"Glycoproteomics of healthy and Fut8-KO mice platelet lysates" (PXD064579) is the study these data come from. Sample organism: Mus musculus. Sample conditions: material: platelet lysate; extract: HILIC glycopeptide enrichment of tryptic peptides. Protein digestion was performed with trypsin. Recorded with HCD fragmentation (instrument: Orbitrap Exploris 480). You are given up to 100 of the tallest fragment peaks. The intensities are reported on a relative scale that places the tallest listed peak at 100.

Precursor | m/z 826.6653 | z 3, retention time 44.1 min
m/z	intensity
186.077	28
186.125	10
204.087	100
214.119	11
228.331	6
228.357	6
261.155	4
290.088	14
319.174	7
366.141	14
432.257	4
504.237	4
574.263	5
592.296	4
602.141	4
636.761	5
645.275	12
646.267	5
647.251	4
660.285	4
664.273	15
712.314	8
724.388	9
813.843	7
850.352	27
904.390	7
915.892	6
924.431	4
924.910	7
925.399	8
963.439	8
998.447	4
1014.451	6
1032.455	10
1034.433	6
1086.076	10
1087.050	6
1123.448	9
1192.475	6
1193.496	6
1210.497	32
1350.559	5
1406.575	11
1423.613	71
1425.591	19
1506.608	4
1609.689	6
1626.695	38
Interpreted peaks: HexNAc-H2O (186.077) | a(2) (186.125) | HexNAc (204.087) | b(2) (214.119) | y(2) (261.155) | HexHexNAc (366.141) | y(4) (504.237) | b(5) (574.263) | y(5)-H2O (646.267) | y(5)-NH3 (647.251) | y(5) (664.273) | Y0(2+) (712.314) | Y1(2+) (813.843) | y(6) (850.352) | y(7) (963.439) | b(8) (1034.433) | y(8) (1123.448) | y(9)-H2O (1192.475) | y(9) (1210.497) | Y0 (1423.613) | Y1 (1626.695)
Ranked matches:
1. N[+1054.3700]VSC[+57.0215]LWC[+57.0215]NENK	90%
Mods: an N-glycan of composition HexNAc2Hex4 on N1, carbamidomethylation on C4 and carbamidomethylation on C7
Monoisotopic mass: 2476.9721 Da
Precursor error: +0.8 ppm
Bond coverage: 8 of 10
Taxon: Mus musculus
Precursor neutral mass: 2476.974 Da